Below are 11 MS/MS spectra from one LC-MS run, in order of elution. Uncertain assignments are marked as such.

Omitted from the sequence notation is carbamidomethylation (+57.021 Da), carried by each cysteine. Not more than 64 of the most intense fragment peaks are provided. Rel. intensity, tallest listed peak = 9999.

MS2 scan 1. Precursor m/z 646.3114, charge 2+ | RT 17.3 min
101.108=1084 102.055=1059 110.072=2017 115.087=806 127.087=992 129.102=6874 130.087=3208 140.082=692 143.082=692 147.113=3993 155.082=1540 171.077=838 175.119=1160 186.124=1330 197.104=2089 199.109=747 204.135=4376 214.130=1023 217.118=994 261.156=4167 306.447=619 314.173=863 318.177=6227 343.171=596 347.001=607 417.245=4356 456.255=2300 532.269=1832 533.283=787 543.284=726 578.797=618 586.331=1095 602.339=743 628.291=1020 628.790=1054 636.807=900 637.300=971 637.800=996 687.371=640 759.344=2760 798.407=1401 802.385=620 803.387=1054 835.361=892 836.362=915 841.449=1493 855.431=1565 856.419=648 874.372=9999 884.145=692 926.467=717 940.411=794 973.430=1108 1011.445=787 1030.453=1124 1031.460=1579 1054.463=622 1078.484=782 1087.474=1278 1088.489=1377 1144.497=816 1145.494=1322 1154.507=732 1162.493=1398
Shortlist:
#1 GRIEGMDDVGGGK via the M+1 peak - secure
Modifications: none; Theoretical neutral mass: 1289.6034 Da; Matched intensity: 67%; Source protein: Elongation factor G (fusA, B0MHE9); Stretches of unproven order: G1-R2, I3-E4, G5-D7
Ions assigned: y1 at 147.113; y2 at 204.135; y3 at 261.156; y4 at 318.177; y5 at 417.245; y6 at 532.269; y9 at 835.361; b2 at 214.130; b4 at 456.255; b7 at 759.344; b8 at 874.372; b9 at 973.430; b10 at 1030.453; b11 at 1087.474; b12 at 1144.497; y1-H2O at 129.102; y1-NH3 at 130.087; y2-H2O at 186.124; b2-NH3 at 197.104; precursor-H2O 2+ at 636.807; precursor-NH3 2+ at 637.300; Imm-K at 101.108; Imm-E at 102.055; precursor-NH3 2+ isotope at 637.800; y9 isotope at 836.362; b10 isotope at 1031.460; b12 isotope at 1145.494

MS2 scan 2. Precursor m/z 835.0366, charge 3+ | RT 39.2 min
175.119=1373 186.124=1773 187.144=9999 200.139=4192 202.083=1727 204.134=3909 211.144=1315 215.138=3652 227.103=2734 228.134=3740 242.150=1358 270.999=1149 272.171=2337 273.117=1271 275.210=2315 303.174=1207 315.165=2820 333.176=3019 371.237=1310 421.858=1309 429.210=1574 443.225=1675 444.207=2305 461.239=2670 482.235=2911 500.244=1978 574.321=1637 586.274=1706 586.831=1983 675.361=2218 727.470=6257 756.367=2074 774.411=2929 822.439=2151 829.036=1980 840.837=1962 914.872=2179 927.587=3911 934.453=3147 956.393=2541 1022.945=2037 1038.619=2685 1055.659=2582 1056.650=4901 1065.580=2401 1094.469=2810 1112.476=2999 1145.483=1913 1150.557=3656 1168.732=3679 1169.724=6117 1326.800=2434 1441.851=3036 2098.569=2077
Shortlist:
#1 TLEDHYRDMQDM(+15.99)EFTIQEGK via the M+1 peak - uncertain
#2 TLEDHYRDM(+15.99)QDMEFTIQEGK via the M+1 peak - uncertain
Source protein: Pyruvate, phosphate dikinase (ppdK, B0MAG9)
Ions assigned, taking the likeliest candidate: y2 at 204.134; y3 at 333.176; y4 at 461.239; y5 at 574.321; y6 at 675.361; y7 at 822.439; b2 at 215.138; b13 2+ at 840.837; y2-H2O at 186.124; y3-H2O at 315.165; y4-H2O at 443.225; y4-NH3 at 444.207; y8-NH3 at 934.453; b15-NH3 2+ at 956.393; a2 at 187.144; precursor-NH3 3+ at 829.036

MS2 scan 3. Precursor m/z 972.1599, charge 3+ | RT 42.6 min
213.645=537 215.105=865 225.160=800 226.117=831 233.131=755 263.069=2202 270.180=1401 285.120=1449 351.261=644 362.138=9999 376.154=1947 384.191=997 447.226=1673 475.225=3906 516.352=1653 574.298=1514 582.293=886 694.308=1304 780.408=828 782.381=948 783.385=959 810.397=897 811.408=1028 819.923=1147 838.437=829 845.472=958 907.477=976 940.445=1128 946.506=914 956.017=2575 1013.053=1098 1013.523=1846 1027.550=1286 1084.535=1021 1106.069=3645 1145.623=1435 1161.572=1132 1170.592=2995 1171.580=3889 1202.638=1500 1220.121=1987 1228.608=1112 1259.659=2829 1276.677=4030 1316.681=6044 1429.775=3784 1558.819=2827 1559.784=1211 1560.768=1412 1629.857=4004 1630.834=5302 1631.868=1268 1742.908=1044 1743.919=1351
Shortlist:
#1 VDM(+15.99)IVEGENPAIAELGGGGAATDVDKAVAK via the M+1 peak - secure
Modifications: oxidation on M3; Theoretical neutral mass: 2912.4437 Da; Matched intensity: 66%; Source protein: Butyryl-CoA:acetate CoA-transferase (ANACAC_01149, B0MC58); Stretches of unproven order: V1-D2, G7-E8, G19-A21, D23-D25, K26-K30
Ions assigned: y5 at 516.352; y8 at 845.472; y9 at 946.506; y12 at 1145.623; y13 at 1202.638; y14 at 1259.659; y15 at 1316.681; y16 at 1429.775; y17 at 1558.819; y18 at 1629.857; y19 at 1742.908; y20 2+ at 907.477; y21 2+ at 956.017; y22 2+ at 1013.053; y24 2+ at 1106.069; y25 2+ at 1170.592; y26 2+ at 1220.121; y27 2+ at 1276.677; b2 at 215.105; b3 at 362.138; b4 at 475.225; b5 at 574.298; y25-H2O 2+ at 1161.572; a4 at 447.226; internal DM(+15.99) at 263.069; internal DM(+15.99)I at 376.154; y19 isotope at 1743.919

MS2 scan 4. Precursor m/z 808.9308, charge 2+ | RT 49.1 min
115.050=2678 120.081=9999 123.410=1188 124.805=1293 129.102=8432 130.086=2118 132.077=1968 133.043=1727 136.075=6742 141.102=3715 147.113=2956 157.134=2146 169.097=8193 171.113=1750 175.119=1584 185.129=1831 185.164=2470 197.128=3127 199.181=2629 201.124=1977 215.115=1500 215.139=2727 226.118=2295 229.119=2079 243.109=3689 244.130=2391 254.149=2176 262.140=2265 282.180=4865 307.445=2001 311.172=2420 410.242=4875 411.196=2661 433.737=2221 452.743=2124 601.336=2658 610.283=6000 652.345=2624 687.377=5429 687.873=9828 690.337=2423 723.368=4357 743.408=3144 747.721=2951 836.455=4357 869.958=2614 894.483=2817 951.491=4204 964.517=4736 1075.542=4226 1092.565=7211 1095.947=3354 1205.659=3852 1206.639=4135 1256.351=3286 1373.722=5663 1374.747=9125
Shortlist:
#1 GGQPALQQLINAYDK via the M+1 peak - secure
Modifications: none; Theoretical neutral mass: 1614.8366 Da; Matched intensity: 50%; Source protein: UTP--glucose-1-phosphate uridylyltransferase (galU, B0M983); Stretches of unproven order: P4-A5, N11-Y13
Ions assigned: y1 at 147.113; y2 at 262.140; y5 at 610.283; y6 at 723.368; y7 at 836.455; y8 at 964.517; y9 at 1092.565; y10 at 1205.659; y12 at 1373.722; y12 2+ at 687.377; b2 at 115.050; b3 at 243.109; b5 at 411.196; b7 at 652.345; y1-H2O at 129.102; y1-NH3 at 130.086; y2-H2O at 244.130; y9-NH3 at 1075.542; a3 at 215.115; internal PAL at 282.180; internal QPAL at 410.242; Imm-Y at 136.075; y12 2+ isotope at 687.873

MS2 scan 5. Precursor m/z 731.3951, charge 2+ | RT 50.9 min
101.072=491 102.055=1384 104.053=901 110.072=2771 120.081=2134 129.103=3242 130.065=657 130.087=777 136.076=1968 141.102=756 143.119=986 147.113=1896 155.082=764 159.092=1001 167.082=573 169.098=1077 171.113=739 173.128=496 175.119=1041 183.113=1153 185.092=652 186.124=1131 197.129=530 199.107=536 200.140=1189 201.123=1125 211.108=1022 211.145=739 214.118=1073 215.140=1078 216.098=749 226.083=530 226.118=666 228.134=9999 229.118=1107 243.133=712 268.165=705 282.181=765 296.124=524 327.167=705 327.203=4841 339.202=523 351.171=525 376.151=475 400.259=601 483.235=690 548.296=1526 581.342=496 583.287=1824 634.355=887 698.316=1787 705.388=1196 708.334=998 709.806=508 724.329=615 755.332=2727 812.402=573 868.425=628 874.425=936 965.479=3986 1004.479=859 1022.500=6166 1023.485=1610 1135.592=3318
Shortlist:
#1 INVLGPLGN(+0.98)GFTMK - secure
Modifications: deamidation on N9; Theoretical neutral mass: 1460.7697 Da; Precursor mass error: +4.0 ppm; Matched intensity: 61%; Source protein: Dihydroorotate dehydrogenase B (NAD(+)), electron transfer subunit (pyrK, B0MGR0); Stretches of unproven order: I1-N2, G10-M13
Ions assigned: y1 at 147.113; y5 at 583.287; y6 at 698.316; y7 at 755.332; y8 at 868.425; y9 at 965.479; y9 2+ at 483.235; y10 at 1022.500; y11 at 1135.592; b2 at 228.134; b3 at 327.203; y1-H2O at 129.103; y1-NH3 at 130.087; y10-H2O at 1004.479; b2-NH3 at 211.108; a2 at 200.140; internal LG-CO at 143.119; internal GP at 155.082; internal LG at 171.113; internal NV-CO at 186.124; internal PL at 211.145; internal NV at 214.118; internal LGP at 268.165; Imm-M at 104.053; Imm-F at 120.081

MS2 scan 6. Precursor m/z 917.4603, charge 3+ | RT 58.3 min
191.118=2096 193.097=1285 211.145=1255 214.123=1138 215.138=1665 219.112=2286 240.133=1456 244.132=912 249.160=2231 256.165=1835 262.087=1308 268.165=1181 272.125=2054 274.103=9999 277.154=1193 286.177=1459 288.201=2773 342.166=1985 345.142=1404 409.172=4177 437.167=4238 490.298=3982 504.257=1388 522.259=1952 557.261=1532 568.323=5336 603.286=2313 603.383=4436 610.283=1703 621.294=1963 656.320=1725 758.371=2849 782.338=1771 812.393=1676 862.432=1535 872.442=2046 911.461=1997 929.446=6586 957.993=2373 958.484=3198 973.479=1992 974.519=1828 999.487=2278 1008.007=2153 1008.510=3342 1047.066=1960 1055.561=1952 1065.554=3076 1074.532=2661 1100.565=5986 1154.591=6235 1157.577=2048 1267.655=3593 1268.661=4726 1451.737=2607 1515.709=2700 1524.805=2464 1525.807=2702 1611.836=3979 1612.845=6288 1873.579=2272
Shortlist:
#1 TGDYIALTGNMSGSLLCEYVLSQKK via the M+2 peak - uncertain
#2 TGDYIALTGN(+0.98)MSGSLLCEYVLSQKK via the M+1 peak - outside chance
Source protein: Phosphoglucomutase (ANACAC_02851, B0MH89)
Ions assigned, taking the likeliest candidate: y4 at 490.298; y5 at 603.383; y9 at 1154.591; y10 at 1267.655; y13 at 1524.805; y14 at 1611.836; y18 2+ at 1008.007; b3 at 274.103; b4 at 437.167; b6 at 621.294; y18-NH3 2+ at 999.487; b6-H2O at 603.286; a4 at 409.172; internal ALT-H2O at 268.165; internal ALT at 286.177; y18 2+ isotope at 1008.510; y10 isotope at 1268.661; y13 isotope at 1525.807; y14 isotope at 1612.845

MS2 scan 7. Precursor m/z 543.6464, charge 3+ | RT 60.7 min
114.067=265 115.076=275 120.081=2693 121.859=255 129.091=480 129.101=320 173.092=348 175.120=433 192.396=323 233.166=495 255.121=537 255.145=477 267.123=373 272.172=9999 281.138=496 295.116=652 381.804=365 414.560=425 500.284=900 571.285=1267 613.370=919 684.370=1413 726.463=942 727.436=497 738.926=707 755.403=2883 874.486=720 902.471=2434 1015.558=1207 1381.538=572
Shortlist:
#1 GREIDLAFLLLDPR via the M+1 peak - secure
Modifications: none; Theoretical neutral mass: 1626.9093 Da; Matched intensity: 75%; Source protein: Metal-dependent hydrolase (ANACAC_00454, B0MA80); Stretches of unproven order: G1-D5, L11-D12
Ions assigned: y1 at 175.120; y2 at 272.172; y4 at 500.284; y5 at 613.370; b5 at 571.285; b6 at 684.370; b7 at 755.403; b8 at 902.471; b9 at 1015.558; y2-NH3 at 255.145; a8 at 874.486; Imm-F at 120.081

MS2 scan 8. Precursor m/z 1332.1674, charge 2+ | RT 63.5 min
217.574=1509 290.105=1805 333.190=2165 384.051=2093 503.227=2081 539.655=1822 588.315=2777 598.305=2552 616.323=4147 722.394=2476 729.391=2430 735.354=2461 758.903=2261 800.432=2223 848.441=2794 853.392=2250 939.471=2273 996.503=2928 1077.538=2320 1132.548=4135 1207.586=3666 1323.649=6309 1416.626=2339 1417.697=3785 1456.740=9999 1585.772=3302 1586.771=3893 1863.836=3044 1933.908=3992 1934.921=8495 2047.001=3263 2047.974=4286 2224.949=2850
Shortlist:
#1 GKGMEILANYEPNLHFISEWWK via the M+1 peak - secure
Modifications: none; Theoretical neutral mass: 2661.3050 Da; Matched intensity: 64%; Source protein: Glucose-6-phosphate isomerase (pgi, B0MH85); Stretches of unproven order: G1-E5, N9-Y10, P12-N13, H15-F16, S18-W20, W21-K22
Ions assigned: y2 at 333.190; y5 at 735.354; y6 at 848.441; y8 at 1132.548; y11 at 1456.740; y12 at 1585.772; y15 at 1933.908; y16 at 2047.001; b5 at 503.227; b6 at 616.323; b7 at 729.391; b8 at 800.432; b10 at 1077.538; b13 at 1417.697; b6-H2O at 598.305; a6 at 588.315; internal PNLHFI at 722.394; y12 isotope at 1586.771; y15 isotope at 1934.921

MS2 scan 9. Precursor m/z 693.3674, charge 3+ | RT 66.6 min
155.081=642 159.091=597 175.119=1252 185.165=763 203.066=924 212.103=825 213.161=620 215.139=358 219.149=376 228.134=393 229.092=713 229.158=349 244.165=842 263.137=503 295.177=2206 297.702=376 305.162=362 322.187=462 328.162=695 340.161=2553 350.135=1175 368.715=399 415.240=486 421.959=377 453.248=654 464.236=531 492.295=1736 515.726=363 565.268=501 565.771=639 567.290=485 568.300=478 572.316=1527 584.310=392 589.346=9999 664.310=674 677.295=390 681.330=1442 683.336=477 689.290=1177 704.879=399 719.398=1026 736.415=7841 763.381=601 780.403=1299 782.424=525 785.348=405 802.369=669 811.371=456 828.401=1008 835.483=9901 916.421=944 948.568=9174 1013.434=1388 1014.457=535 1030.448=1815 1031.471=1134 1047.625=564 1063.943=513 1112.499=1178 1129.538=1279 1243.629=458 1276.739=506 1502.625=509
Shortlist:
#1 SDFPNQINNVLVFPGIFR via the M+1 peak - secure
Modifications: none; Theoretical neutral mass: 2076.0793 Da; Matched intensity: 80%; Source protein: Malic enzyme, NAD binding domain protein (ANACAC_02022, B0MEM7); Stretches of unproven order: S1-D2, P4-Q6, G15-I16
Ions assigned: y1 at 175.119; y2 at 322.187; y4 at 492.295; y5 at 589.346; y5 2+ at 295.177; y6 at 736.415; y6 2+ at 368.715; y7 at 835.483; y8 at 948.568; y9 at 1047.625; b2 at 203.066; b3 at 350.135; b6 at 689.290; b7 at 802.369; b8 at 916.421; b9 at 1030.448; b10 at 1129.538; y2-NH3 at 305.162; y5-NH3 at 572.316; y6-NH3 at 719.398; b7-NH3 at 785.348; b9-NH3 at 1013.434; b10-NH3 at 1112.499; internal PG at 155.081; internal VL-CO at 185.165; internal PN at 212.103; internal VL at 213.161; internal IN at 228.134; internal NN at 229.092; internal NNV at 328.162; internal PNQ at 340.161; internal PNQI at 453.248; internal PNQIN at 567.290; internal PNQINN at 681.330

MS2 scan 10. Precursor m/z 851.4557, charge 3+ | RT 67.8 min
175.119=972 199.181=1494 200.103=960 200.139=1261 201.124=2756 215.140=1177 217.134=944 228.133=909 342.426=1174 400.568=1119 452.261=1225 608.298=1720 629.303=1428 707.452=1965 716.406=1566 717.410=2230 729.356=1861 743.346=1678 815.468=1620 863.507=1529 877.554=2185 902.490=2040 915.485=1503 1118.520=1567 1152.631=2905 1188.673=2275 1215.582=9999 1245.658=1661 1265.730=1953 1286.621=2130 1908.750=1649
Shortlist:
#1 LPGVLVQGLM(+15.99)QIAPFVENPENNR via the M+1 peak - probable
#2 LP(+15.99)GVLVQGLMQIAPFVENPENNR via the M+1 peak - outside chance
Modifications: oxidation on M10; Theoretical neutral mass: 2550.3264 Da; Matched intensity: 52%; Source protein: Pyridoxal phosphate homeostasis protein (ANACAC_00306, B0M9T3); Stretches of unproven order: L1-Q7, G8-L9, M10-Q11, F15-E17, P19-N22
Ions assigned, taking the likeliest candidate: y1 at 175.119; y5 at 629.303; y6 at 743.346; y9 at 1118.520; y10 at 1215.582; y10 2+ at 608.298; y11 at 1286.621; b7 at 707.452; b9 at 877.554; b11 at 1152.631; b12 at 1265.730; internal VQ-CO at 200.139; internal VQ at 228.133

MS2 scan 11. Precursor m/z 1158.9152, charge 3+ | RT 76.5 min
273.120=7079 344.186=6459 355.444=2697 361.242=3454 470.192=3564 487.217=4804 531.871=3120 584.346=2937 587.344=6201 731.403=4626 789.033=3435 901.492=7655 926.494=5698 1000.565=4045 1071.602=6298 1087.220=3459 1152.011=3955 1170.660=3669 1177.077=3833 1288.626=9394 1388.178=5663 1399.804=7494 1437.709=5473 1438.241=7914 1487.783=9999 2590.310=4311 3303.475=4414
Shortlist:
#1 TGNVDIVTVALNMYSHGVDPNLDFSNLPELTK via the M+1 peak - probable
Modifications: none; Theoretical neutral mass: 3472.7184 Da; Matched intensity: 38%; Source protein: 2-isopropylmalate synthase (leuA, B0MIX5); Stretches of unproven order: T1-N3, V4-D5, T8-D19, P20-F24, S25-L27, P28-E29, L30-K32
Ions assigned: y3 at 361.242; y5 at 587.344; y8 at 901.492; y13 at 1487.783; y25 2+ at 1388.178; y26 2+ at 1437.709; b3 at 273.120; b5 at 487.217; b5-NH3 at 470.192

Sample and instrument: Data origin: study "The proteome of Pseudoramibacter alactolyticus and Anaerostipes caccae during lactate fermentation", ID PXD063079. The study covers Anaerostipes caccae and Pseudoramibacter alactolyticus. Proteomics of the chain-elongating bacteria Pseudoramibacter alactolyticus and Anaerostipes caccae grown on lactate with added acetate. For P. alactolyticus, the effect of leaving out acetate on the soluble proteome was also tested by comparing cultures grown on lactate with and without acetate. Sample details: material: cells; time: mid-exponential phase. The digestion used trypsin. Run on Q Exactive, fragmented with HCD.